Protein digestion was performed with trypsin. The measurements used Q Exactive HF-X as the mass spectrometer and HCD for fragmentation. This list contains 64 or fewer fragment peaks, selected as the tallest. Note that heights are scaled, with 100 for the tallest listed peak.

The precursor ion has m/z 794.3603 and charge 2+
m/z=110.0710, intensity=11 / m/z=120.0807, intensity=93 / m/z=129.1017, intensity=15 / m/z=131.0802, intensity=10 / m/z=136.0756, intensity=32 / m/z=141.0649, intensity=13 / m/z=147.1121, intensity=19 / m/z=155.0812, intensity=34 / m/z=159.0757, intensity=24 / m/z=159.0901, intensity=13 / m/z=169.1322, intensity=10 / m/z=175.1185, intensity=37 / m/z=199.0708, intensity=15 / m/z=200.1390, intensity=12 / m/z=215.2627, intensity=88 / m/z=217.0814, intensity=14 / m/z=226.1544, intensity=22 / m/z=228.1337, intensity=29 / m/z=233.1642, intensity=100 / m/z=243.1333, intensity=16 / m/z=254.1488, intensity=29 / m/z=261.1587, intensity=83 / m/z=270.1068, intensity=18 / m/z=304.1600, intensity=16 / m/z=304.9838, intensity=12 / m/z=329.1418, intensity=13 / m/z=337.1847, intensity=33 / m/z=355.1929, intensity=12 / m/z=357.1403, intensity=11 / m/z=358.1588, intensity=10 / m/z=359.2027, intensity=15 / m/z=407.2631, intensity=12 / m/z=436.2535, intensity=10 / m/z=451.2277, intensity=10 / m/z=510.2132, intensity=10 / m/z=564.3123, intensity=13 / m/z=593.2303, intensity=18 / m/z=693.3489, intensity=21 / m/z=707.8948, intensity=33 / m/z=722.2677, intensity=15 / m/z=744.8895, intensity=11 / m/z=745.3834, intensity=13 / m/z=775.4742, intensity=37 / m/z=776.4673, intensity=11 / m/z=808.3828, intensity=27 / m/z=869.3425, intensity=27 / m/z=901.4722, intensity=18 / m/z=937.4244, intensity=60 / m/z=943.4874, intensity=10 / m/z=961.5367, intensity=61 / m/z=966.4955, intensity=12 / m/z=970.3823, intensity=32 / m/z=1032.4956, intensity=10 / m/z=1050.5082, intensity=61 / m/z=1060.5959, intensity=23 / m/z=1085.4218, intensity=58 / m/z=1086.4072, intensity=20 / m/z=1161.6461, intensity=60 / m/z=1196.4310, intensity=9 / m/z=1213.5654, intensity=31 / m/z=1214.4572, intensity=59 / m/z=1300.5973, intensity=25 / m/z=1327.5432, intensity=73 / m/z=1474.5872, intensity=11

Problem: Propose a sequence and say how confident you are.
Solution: {"IFLEDTFEC(+57.02)EER": "very likely"}

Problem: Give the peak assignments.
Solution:
* 175.1185 = y1
* 304.1600 = y2
* 593.2303 = y4
* 722.2677 = y5
* 869.3425 = y6
* 970.3823 = y7
* 1085.4218 = y8
* 1214.4572 = y9
* 1327.5432 = y10
* 261.1587 = b2
* 1196.4310 = y9-H2O
* 233.1642 = a2
* 358.1588 = int LED
* 120.0807 = Imm-F